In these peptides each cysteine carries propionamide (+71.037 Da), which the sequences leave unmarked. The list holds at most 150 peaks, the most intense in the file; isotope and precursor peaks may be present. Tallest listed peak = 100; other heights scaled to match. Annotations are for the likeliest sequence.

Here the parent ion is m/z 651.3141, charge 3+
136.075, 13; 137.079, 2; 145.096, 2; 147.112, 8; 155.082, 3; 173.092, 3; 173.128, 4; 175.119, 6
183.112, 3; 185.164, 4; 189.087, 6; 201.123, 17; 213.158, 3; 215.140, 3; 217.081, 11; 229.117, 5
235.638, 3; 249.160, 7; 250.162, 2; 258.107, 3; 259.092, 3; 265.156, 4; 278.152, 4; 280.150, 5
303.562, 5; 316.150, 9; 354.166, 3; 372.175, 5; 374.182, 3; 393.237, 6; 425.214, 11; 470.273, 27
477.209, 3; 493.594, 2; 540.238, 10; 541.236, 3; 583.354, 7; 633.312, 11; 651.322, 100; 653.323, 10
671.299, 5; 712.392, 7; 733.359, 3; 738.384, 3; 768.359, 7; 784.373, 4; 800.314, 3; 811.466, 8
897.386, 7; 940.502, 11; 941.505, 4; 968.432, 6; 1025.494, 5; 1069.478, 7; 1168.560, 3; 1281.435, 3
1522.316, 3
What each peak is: immonium Y 136.08, immonium Y M+1 137.08, y1+ 175.12, a2+ 201.12, b2+ 229.12, EAG internal 258.11, LN[+0.9840]S internal 316.15, y3+ 425.21, y4+ 540.24, y5+ 653.32, b7+ 671.30, y6+ 768.36, b8+ 784.37, y7+ 897.39, y8+ 968.43, y9+ 1069.48, y10+ 1168.56
Sequence: DIQEAGGIVTAEDLN[+0.9840]SYR
Confidence: very high, 99%
Mods: deamidation on N15
Bond coverage: 11 of 17
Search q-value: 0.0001
From protein: Glutathione hydrolase (GGT1, G3N2D8)
Residues: 239-256
Species: Bos taurus

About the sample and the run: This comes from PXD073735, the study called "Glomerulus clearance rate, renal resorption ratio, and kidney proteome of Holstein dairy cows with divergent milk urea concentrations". This one is from Bos taurus. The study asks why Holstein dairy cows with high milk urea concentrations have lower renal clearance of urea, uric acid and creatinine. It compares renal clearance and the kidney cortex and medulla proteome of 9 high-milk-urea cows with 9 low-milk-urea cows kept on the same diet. Experimental condition: strain: German Holstein; material: kidney cortex and medulla; medium: total mixed ration, 15% crude protein. Digestion protease: trypsin. Run on Q Exactive HF.